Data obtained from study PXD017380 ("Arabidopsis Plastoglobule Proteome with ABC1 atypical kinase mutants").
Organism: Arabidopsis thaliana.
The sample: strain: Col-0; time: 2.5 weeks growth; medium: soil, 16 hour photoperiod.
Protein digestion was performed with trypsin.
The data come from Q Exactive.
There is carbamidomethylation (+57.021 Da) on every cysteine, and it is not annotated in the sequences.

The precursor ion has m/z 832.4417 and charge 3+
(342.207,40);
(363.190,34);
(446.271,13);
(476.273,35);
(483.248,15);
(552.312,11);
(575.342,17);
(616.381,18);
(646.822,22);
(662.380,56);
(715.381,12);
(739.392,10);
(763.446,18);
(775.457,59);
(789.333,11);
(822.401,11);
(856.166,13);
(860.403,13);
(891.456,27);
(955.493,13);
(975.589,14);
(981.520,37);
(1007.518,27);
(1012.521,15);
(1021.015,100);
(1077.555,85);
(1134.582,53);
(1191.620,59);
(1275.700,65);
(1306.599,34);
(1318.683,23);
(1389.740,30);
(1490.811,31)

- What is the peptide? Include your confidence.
  IDLLNQNGHTADLDSLLSVLSEK
Certainty: 99%
Other candidates: n/a

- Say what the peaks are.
  342.207  b3
363.190  y3
476.273  y4
552.312  b5-NH3
575.342  y5
646.822  b12++
662.380  y6
775.457  y7
891.456  y17-NH3++
955.493  y18-NH3++
975.589  y9
1012.521  y19-NH3++
1021.015  y19++
1077.555  y20++
1191.620  y22++
1389.740  y13
1490.811  y14
Another precursor seems to contribute: VPNQLYLTM(+15.99)DDLADEFGIGTLR (3+), giving y6 616.381, b6 715.381, y7 763.446, y9 1007.518